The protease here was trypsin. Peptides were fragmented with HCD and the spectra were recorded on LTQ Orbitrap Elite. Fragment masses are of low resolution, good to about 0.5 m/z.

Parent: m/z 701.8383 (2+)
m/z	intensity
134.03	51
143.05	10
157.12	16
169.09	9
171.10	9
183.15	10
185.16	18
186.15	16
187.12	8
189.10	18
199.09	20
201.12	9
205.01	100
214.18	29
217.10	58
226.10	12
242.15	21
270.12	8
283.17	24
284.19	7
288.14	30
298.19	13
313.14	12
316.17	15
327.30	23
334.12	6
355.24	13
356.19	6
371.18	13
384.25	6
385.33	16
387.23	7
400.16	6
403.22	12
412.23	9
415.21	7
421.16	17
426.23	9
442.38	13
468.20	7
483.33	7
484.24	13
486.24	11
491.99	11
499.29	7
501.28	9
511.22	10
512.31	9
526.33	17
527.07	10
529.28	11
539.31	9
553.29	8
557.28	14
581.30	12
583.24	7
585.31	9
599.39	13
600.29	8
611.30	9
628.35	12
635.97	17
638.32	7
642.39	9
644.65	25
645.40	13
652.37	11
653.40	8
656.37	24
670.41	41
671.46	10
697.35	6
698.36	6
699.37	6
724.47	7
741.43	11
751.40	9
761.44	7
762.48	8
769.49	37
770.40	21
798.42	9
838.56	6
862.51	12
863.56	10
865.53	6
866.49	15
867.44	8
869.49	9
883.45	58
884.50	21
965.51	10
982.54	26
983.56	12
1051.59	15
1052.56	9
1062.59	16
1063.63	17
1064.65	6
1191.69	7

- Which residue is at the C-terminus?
  Residue: aspartate (D).

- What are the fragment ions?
  134.03,y1+
205.01,y2+
334.12,y3+
421.16,y4+
185.16,b2+
242.15,b3+
355.24,b4+
484.24,b5+
599.39,b6+
670.41,b7+
769.49,b8+
883.45,b9+
982.54,b10+
581.30,b6-H2O+
652.37,b7-H2O+
751.40,b8-H2O+
865.53,b9-H2O+
965.51,b10-NH3+
1051.59,b11-H2O+
157.12,a2+
214.18,a3+
327.30,a4+
642.39,a7+
741.43,a8+
671.46,b7+ isotope
770.40,b8+ isotope
884.50,b9+ isotope
983.56,b10+ isotope

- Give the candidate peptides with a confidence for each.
  LAGIEDAVNVSEAD
ID confidence: 99%
Competing matches: none close

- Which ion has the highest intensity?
  The identity of the m/z 205.01 peak is y2+: the last 2 residues (AD), charge 1+.

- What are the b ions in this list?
  b2, b3, b4, b5, b6, b7, b8, b9 and b10.

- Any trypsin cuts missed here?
  Missed sites: 0.